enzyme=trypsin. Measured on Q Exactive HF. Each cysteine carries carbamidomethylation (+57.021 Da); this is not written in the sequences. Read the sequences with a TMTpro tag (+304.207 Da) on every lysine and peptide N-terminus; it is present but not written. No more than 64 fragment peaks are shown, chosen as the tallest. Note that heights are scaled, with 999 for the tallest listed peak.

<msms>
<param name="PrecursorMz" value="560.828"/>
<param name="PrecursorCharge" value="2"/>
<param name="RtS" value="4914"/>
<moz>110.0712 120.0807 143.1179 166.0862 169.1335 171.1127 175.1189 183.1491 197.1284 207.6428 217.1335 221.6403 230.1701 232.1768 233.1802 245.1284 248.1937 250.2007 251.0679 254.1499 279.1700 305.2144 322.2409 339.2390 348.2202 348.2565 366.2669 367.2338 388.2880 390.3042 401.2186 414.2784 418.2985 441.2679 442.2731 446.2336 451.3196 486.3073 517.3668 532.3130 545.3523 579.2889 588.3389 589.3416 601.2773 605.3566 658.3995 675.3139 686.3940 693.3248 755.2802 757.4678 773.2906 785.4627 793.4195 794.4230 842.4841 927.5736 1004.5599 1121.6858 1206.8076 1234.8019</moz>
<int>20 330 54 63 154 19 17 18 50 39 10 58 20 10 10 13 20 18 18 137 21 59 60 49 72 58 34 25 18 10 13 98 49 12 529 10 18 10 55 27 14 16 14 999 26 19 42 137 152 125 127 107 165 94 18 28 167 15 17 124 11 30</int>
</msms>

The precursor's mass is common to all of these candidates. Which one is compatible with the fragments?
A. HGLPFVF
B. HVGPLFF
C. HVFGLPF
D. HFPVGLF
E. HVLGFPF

Answer: D

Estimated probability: 98%
Interpreted peaks: 166.0862 y1+, 279.1700 y2+, 532.3130 y5+, 442.2731 b1+, 589.3416 b2+, 686.3940 b3+, 785.4627 b4+, 842.4841 b5+, 414.2784 a1+, 658.3995 a3+, 757.4678 a4+, 143.1179 internal GL-CO, 169.1335 internal PV-CO, 171.1127 internal GL, 197.1284 internal PV, 217.1335 internal FP-CO, 245.1284 internal FP, 254.1499 internal PVG, 367.2338 internal PVGL, 401.2186 internal FPVG, 110.0712 immonium H, 120.0807 immonium F, 305.2144 cleaved tag